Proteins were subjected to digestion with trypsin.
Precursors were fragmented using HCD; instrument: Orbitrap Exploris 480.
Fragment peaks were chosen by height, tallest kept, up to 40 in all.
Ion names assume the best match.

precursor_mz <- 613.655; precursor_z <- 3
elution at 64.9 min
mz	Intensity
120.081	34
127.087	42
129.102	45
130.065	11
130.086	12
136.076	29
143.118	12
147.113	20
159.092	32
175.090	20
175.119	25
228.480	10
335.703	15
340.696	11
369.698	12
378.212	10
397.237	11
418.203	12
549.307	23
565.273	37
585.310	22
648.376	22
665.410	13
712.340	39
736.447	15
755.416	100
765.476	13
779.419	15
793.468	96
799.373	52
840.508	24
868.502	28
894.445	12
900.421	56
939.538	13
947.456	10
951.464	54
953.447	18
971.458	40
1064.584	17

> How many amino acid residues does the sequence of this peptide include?
The peptide has 17 residues.

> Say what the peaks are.
120.081: immonium F; 175.119: y1+; 340.696: b7-H2O++; 369.698: b8-NH3++; 378.212: b8++; 418.203: y3+; 565.273: y4+; 585.310: b6+; 712.340: y5+; 755.416: b8+; 799.373: y6+; 840.508: a9+; 868.502: b9+; 900.421: y7+; 939.538: b10+; 953.447: y8-H2O+; 971.458: y8+

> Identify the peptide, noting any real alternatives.
#1 TGRVGNLGLATSFFNER, secure, 99%

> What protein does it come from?
ATP-dependent RNA helicase DDX3X (DDX3X, O00571), residues 532 to 548.

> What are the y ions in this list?
y1, y3, y4, y5, y6, y7 and y8.